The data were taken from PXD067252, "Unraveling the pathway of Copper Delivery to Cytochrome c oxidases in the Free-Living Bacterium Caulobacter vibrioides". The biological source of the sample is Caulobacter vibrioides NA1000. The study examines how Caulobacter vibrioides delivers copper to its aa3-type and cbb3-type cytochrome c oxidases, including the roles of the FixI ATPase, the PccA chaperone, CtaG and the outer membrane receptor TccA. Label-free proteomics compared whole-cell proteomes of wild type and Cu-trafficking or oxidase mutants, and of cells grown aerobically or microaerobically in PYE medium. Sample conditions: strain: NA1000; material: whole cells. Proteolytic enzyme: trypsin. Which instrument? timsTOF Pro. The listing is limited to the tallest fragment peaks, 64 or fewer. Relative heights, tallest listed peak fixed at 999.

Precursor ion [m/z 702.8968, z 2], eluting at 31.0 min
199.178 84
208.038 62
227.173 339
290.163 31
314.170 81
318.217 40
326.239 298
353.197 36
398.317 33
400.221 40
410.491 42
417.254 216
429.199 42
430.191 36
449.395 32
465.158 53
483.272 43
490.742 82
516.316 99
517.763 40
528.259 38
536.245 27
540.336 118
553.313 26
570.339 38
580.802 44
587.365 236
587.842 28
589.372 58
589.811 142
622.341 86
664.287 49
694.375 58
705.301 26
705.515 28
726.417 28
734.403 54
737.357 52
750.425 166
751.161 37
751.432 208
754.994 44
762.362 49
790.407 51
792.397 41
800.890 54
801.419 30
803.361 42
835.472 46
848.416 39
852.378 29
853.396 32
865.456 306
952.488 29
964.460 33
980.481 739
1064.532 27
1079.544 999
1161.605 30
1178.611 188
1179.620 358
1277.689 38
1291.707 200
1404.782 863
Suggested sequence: LLVVDDYAVNRK
Probability: 0.99
Mods: none | Calculated mass: 1403.7773 Da | Error: +1.3 ppm | Matched intensity: 72%
What each peak is: y3 (417.25), y4 (516.32), y5 (587.37), y6 (750.43), y7 (865.46), y8 (980.48), y8^2 (490.74), y9 (1079.54), y10 (1178.61), y10^2 (589.81), y11 (1291.71), b2 (227.17), b3 (326.24), b5 (540.34), y5-NH3 (570.34), y7-NH3 (848.42), y10-NH3 (1161.61), y10-H2O^2 (580.80), a2 (199.18), parent-NH3^2 (694.38), parent (1404.78), internal VVD (314.17), internal VVDD (429.20), internal DDYA (465.16)